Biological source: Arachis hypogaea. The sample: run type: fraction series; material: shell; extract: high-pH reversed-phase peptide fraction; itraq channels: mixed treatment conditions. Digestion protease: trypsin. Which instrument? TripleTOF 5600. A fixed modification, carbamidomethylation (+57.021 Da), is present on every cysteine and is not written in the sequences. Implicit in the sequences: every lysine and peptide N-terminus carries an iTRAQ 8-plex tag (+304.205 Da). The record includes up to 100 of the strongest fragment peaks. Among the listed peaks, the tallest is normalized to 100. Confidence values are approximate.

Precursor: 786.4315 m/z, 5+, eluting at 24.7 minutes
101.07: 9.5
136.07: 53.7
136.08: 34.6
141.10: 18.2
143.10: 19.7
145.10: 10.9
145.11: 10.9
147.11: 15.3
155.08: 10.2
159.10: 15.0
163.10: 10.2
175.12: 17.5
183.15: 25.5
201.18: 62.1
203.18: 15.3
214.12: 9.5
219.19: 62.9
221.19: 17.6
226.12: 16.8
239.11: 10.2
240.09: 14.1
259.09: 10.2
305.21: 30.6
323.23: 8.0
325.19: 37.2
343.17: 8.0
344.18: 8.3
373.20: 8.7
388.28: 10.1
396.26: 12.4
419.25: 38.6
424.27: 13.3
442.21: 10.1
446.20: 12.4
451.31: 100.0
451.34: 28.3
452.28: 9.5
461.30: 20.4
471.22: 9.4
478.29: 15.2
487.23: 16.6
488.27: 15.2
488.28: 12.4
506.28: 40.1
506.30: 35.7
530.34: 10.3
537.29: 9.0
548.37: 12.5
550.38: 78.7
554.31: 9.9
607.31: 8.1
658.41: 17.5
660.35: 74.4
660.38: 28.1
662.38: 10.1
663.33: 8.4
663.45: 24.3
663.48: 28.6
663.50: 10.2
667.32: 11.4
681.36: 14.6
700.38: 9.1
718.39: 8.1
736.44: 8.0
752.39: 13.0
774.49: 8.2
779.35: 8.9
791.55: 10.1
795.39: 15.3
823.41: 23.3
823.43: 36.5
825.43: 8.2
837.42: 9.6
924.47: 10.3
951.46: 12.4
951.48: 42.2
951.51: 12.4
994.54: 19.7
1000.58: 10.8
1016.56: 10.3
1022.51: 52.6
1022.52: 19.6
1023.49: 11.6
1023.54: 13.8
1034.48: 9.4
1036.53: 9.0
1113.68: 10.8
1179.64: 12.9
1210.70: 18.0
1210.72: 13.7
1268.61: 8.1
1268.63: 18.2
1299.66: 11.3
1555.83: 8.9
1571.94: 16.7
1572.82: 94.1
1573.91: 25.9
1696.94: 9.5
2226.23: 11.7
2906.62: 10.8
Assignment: NSPGYQAPLNVEQPKPQFNYQQQLVK (probable, 90%)
Modified residues: only the fixed ones
Calculated monoisotopic mass: 3927.1411 Da
Share of listed intensity explained: 29%
Backbone bonds with an ion: 11 of 25
Neutral mass: 3927.121 Da
Stretches of unproven order: P3-Y5, P8-K15, P16-N19, Y20-Q22
Annotation: 101.07 = imm(Q), 305.21 = cleaved tag, 325.19 = internal PLN, 396.26 = y4²⁺, 419.25 = b1, 446.20 = internal PGYQ, 451.31 = y1, 471.22 = internal NVEQ, 478.29 = a2, 487.23 = internal PQFN, 488.28 = b2-H2O, 506.28 = b2, 550.38 = y2, 663.48 = y3, 823.43 = b5, 951.48 = b6, 1022.52 = b7, 1210.72 = y7, 1696.94 = y11, 2906.62 = y19